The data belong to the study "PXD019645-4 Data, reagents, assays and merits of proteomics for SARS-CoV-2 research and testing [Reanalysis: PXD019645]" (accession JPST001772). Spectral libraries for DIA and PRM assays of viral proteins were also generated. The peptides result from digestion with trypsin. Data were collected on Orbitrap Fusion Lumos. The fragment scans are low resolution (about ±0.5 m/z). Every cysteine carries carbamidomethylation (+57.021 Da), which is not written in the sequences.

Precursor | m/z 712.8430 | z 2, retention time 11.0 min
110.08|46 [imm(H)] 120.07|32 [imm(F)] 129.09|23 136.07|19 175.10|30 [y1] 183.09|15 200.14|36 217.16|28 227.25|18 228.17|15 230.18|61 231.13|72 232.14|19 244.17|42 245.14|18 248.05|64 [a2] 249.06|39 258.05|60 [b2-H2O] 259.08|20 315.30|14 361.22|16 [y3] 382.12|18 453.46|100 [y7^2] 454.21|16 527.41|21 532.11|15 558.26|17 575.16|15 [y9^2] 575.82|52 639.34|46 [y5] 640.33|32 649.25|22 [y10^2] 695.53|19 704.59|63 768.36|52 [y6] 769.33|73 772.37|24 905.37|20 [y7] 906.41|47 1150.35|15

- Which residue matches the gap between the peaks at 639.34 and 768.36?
  For a gap of 129.02, the match is glutamate (E), with residue mass 129.04.

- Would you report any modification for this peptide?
  The answer is no.

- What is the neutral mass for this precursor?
  It comes to 1423.671 Da, via (m/z − 1.00728) × 2.

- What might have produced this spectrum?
  QFPFHEMFVSR (confidence 0.99)

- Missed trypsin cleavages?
  There are none.

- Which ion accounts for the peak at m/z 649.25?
  Assignment for m/z 649.25: y10^2, i.e. the last 10 residues (FPFHEMFVSR), charge 2+.